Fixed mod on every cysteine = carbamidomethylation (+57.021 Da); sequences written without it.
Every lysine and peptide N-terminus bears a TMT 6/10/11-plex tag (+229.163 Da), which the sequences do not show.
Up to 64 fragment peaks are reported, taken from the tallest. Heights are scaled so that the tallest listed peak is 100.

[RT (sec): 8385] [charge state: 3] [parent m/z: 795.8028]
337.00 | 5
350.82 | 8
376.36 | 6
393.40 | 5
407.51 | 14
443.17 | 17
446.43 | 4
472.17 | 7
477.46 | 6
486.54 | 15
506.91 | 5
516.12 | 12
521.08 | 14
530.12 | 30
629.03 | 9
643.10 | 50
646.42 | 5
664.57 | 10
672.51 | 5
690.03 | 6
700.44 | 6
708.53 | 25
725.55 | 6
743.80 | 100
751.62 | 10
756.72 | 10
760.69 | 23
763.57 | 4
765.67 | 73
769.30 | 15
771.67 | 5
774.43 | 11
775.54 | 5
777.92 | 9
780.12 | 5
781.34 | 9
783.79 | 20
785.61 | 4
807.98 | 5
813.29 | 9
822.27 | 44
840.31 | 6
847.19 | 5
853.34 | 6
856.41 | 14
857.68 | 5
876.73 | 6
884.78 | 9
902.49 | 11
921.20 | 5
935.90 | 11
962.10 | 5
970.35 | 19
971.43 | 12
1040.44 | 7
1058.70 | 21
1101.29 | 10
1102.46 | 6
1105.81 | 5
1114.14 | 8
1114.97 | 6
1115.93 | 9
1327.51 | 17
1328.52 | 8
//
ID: KIIASSPEMNLPTVSALR 0.99
Modifications: only the fixed ones
Chemical formula: C100[13C]8H187N25[15N]2O30S
Calculated mass: 2384.3867 Da
Explained intensity: 48%
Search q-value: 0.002
Protein match: Pyrroline-5-carboxylate reductase 2 (PYCR2, Q96C36)
Residues: 29-46
Species: Homo sapiens
Precursor neutral mass: 2384.387 Da
Assignments: 765.67 is b10++, 643.10 is b8++, 822.27 is b11++, 530.12 is b6++, 708.53 is b9++, 1058.70 is b6+, 970.35 is y9+ or b14++, 1327.51 is y12+, 486.54 is b5++, 407.51 is b3++, 856.41 is y8+, 1101.29 is y10+, 751.62 is y14++, 664.57 is y12++, 756.72 is b10-NH3++ or b10-H2O++, 777.92 is y15-H2O++, 1328.52 is y12+ isotope, 350.82 is b2++, 1102.46 is y10+ isotope, 700.44 is b2+, 921.20 is b13++

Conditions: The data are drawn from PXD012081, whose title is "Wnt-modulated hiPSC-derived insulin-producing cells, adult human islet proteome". Sample from Homo sapiens. The enzyme used for digestion was trypsin. For these measurements the instrument was Orbitrap Fusion and fragmentation was done by CID. Fragment m/z values are accurate only to about 0.5.